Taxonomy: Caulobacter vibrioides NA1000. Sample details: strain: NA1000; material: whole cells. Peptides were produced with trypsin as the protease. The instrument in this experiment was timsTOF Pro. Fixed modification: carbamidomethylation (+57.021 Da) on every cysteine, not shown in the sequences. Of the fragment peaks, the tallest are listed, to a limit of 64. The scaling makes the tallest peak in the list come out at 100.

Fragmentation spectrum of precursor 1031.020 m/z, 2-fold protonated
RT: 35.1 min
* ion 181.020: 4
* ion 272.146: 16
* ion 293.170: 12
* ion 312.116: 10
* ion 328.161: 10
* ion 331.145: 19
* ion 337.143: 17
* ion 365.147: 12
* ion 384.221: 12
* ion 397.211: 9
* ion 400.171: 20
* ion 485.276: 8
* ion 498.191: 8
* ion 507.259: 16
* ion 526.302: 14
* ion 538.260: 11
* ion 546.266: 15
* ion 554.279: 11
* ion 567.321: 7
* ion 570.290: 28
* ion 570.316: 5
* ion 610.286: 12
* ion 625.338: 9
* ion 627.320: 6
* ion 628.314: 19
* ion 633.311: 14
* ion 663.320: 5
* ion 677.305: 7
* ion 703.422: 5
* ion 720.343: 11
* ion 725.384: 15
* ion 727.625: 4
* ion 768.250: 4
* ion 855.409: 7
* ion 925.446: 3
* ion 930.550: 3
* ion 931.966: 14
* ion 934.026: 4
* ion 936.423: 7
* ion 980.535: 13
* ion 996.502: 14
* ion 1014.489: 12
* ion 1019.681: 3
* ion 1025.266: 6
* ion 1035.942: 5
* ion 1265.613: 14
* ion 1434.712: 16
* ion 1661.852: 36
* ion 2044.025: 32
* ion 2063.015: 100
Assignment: AQAELGGYYQALATGEYKK (confidence 90%)
Modified residues: none | Molecular formula: C93H141N23O30 | Matched intensity: 25% | Bond coverage: 7 of 18 | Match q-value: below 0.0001 | Protein's organism: Caulobacter vibrioides | Measured neutral mass: 2060.025 Da | Order not fixed by the main ion series: A1-E4, L5-G6, Y8-Q10, A11-L12, T14-G15, E16-K19
Annotation: y15 1661.852 | b6 570.290 | y12 1434.712 | y6 725.384 | b12 1265.613 | y9 980.535 | internal QALA 384.221 | b7-NH3 610.286 | y4 567.321 | b9-NH3 936.423 | b7 627.320